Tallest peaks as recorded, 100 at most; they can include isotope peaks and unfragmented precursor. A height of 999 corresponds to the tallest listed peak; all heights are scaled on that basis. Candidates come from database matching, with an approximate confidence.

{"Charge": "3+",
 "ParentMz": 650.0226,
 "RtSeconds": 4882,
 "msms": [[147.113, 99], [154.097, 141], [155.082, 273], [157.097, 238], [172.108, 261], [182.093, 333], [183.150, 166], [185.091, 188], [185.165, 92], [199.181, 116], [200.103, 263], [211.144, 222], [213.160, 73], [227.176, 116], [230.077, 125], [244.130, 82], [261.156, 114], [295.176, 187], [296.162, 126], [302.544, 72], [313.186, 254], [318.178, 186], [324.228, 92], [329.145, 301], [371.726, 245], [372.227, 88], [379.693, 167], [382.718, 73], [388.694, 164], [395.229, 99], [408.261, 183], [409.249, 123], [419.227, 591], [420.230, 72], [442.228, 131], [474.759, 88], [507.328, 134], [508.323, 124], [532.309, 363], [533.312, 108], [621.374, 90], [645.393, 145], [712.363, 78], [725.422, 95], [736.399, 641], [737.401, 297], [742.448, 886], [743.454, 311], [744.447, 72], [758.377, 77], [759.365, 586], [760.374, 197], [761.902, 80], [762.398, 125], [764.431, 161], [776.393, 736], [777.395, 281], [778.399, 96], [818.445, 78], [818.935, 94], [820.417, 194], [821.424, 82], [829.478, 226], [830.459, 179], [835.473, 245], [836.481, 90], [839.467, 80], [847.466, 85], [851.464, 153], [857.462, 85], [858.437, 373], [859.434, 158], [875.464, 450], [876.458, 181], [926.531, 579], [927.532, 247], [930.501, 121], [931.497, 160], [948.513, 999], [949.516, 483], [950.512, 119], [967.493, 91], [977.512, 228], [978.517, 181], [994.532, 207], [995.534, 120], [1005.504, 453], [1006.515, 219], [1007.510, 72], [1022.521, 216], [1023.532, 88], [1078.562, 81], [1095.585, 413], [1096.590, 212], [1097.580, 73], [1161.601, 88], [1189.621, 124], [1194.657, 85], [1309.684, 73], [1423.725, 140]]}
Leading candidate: QAILVNDVFPSPLITGNK + a sodium ion in place of a proton (+21.982 Da) (site open)
Posterior probability: 90%
Next best: none in contention
Observed mass: 1947.046 Da
Peaks accounted for:
y1 +K 147.113
y2 +N 261.156
y3 +G 318.178
y4 +T 419.227
y5 +I 532.309
y6 +L 645.393
y7 +P 742.448
y7 2+ 371.726
y8 +S 829.478
y9 +P 926.531
y12 +D[Cation:Na]VF 1309.684
y13 +N 1423.725
y13 2+ 712.363
y14 2+ +V 761.902
y15 2+ +L 818.445
b2 +QA 200.103
b3 +I 313.186
b7 776.393
b8 +V 875.464
b9 +F 1022.521
y2-NH3 244.130
y7-NH3 725.422
b2-H2O 182.093
b3-H2O 295.176
b3-NH3 296.162
b4-H2O 408.261
b4-NH3 409.249
b5-H2O 507.328
b6-H2O 621.374
b7-H2O 758.377
b7-NH3 759.365
b8-H2O 857.462
b8-NH3 858.437
b9-NH3 1005.504
a2 172.108
a8 847.466
a9 994.532
PS-CO internal 157.097
PL-CO internal 183.150
PS internal 185.091
LV-CO internal 185.165
IL-CO internal 199.181
PL internal 211.144
LV internal 213.160
IL internal 227.176
PLI internal 324.228
PSPL internal 395.229
y7 2+ 13C 372.227
y4 13C 420.230
y5 13C 533.312
y7 13C 743.454
y7 13C2 744.447
b7-NH3 13C 760.374
y14 2+ 13C 762.398
b7 13C 777.395
b7 13C2 778.399
y15 2+ 13C 818.935
b8-NH3 13C 859.434
b8 13C 876.458
y9 13C 927.532
a9 13C 995.534
b9-NH3 13C 1006.515
b9-NH3 13C2 1007.510
b9 13C 1023.532

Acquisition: Sample: Coriolopsis gallica. The sample: strain: CLBE55 (BRFM 3473); material: culture supernatant (secretome); medium: M7 medium with 300 µM CuSO4. Proteins were cut into peptides with trypsin. MS instrument: Q Exactive HF.